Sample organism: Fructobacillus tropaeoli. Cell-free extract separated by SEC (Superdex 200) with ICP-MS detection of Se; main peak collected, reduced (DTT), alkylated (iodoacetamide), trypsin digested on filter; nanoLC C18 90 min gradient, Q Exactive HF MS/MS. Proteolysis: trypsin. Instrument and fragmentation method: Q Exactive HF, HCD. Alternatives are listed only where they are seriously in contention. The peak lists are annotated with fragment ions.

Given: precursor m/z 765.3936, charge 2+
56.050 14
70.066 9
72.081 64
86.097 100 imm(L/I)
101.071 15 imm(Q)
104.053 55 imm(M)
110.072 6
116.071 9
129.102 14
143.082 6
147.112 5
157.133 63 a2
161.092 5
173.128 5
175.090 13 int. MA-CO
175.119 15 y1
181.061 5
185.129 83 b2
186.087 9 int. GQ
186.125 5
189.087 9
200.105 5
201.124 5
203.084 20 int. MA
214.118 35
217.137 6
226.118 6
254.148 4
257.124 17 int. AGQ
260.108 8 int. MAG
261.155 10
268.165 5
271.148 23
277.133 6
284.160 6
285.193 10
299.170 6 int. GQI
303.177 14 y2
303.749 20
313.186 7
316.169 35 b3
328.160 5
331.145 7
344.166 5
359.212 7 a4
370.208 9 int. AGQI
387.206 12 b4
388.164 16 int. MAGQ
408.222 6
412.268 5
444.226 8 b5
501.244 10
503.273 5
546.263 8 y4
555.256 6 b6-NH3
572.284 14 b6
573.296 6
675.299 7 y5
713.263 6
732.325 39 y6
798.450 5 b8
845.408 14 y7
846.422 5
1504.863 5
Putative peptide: AIMAGQILGENEQR
Confidence: 0.99
Modified residues: none
Theoretical neutral mass: 1528.7668 Da
Matched intensity: 62%
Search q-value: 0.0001
From protein: Contains S4 and FtsJ domains (YqxC) (FTRO_0030450, A0A3F3GYK8)
Position in protein: 27-40
Order not fixed by the main ion series: A1-I2, N11-E12